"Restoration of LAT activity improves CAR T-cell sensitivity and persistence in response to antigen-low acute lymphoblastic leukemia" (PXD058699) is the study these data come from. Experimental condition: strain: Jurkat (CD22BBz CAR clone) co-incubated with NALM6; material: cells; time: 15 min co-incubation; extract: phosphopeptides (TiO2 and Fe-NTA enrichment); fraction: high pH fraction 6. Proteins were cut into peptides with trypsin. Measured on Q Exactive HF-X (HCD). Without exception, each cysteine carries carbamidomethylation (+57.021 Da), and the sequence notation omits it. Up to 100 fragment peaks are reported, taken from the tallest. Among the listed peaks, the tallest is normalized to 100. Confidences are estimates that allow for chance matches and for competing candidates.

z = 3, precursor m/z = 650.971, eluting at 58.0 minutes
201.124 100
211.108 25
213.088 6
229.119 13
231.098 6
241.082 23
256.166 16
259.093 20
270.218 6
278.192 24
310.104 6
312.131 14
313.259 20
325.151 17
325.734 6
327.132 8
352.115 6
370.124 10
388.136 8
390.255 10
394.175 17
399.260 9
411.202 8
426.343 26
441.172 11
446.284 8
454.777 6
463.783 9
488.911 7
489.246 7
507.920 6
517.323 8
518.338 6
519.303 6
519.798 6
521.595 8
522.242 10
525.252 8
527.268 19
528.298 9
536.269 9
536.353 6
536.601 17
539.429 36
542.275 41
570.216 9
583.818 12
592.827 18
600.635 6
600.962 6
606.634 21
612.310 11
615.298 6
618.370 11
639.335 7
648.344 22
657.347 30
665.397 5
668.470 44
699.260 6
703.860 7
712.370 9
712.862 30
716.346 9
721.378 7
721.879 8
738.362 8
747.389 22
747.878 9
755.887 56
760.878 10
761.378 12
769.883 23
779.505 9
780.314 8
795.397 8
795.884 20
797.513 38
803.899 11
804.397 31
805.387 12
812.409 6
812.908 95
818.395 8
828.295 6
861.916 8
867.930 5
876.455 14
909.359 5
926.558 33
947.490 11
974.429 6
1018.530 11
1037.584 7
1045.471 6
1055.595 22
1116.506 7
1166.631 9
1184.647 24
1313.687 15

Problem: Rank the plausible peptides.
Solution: EVNS(ph)QEEEEEELLR(+6)K(+4)
Probability correct: 99%
Runners-up: none found

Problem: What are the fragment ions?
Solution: 201.12 a2, 812.91 y13-H3PO4++, 755.89 y12-H3PO4++, 668.47 y5, 797.51 y6, 539.43 y4, 926.56 y7, 712.86 y11-NH3++, 657.35 y10++, 426.34 y3, 211.11 b2-H2O, 1184.65 y9, 241.08 EE-H2O internal, 648.34 y10-H2O++, 1055.60 y8, 313.26 y2, 259.09 EE internal, 592.83 y9++, 325.15 b3-H2O, 1313.69 y10, 229.12 b2, 583.82 y9-H2O++, 370.12 EEE-H2O internal, 390.26 y6-H2O++, 399.26 y6++, 779.51 y6-H2O, 712.37 y11-H2O++, 463.78 y7++, 528.30 y8++, 1166.63 y9-H2O, 721.88 y11++ 13C, 388.14 EEE internal, 1037.58 y8-H2O, 721.38 y11++, 231.10 EE-CO internal, 270.22 y4++, 519.30 y8-H2O++, 325.73 y5-H2O++, 454.78 y7-H2O++, 518.34 ELLR(+6) internal, 519.80 y8-NH3++